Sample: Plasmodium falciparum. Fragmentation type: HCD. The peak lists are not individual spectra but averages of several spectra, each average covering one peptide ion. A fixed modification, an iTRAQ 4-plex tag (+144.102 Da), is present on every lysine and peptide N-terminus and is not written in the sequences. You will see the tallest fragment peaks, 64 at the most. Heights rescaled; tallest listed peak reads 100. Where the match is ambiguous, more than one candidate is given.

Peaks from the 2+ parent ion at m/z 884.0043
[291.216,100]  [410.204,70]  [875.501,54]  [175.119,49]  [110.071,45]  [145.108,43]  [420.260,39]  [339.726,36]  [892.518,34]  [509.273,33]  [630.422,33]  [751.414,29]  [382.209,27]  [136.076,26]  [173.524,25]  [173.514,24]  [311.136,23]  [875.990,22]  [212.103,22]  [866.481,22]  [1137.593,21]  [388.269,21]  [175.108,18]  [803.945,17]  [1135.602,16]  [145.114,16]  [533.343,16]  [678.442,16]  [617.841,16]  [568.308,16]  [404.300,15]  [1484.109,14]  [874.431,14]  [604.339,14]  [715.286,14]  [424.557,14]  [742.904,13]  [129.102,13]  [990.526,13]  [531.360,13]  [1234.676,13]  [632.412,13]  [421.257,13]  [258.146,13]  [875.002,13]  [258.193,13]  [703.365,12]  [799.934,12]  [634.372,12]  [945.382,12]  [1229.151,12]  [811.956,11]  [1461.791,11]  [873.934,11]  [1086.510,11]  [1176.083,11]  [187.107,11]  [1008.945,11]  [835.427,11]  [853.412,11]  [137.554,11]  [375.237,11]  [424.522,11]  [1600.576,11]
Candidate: NKVFDNEVIEK
Certainty: high, 99%
Formula: C71[13C]9H131N18[15N]3O23 | Matched intensity: 35% | Bonds covered: 7 of 10 | Protein match: Inositol-3-phosphate synthase 1 (INO1, Q8I3Y8) | Position in protein: 176-186
Fragment assignments:
[291.216,100](y1)  [410.204,70](?)  [875.501,54](y6)  [175.119,49](?)  [110.071,45](?)  [145.108,43](intact tag)  [420.260,39](y2)  [339.726,36](?)  [892.518,34](b5)  [509.273,33](?)  [630.422,33](b3)  [751.414,29](?)  [382.209,27](?)  [136.076,26](?)  [173.524,25](?)  [173.514,24](?)  [311.136,23](?)  [875.990,22](?)  [212.103,22](?)  [866.481,22](?)  [1137.593,21](y8)  [388.269,21](?)  [175.108,18](?)  [803.945,17](?)  [1135.602,16](b7)  [145.114,16](?)  [533.343,16](y3)  [678.442,16](?)  [617.841,16](b8++)  [568.308,16](b7++)  [404.300,15](?)  [1484.109,14](?)  [874.431,14](?)  [604.339,14](?)  [715.286,14](?)  [424.557,14](?)  [742.904,13](?)  [129.102,13](?)  [990.526,13](y7)  [531.360,13](?)  [1234.676,13](b8)  [632.412,13](y4)  [421.257,13](y2 iso1)  [258.146,13](?)  [875.002,13](p-H2O++)  [258.193,13](?)  [703.365,12](?)  [799.934,12](?)  [634.372,12](internal-KVFD)  [945.382,12](?)  [1229.151,12](?)  [811.956,11](?)  [1461.791,11](?)  [873.934,11](?)  [1086.510,11](?)  [1176.083,11](?)  [187.107,11](?)  [1008.945,11](?)  [835.427,11](?)  [853.412,11](?)  [137.554,11](?)  [375.237,11](?)  [424.522,11](?)  [1600.576,11](?)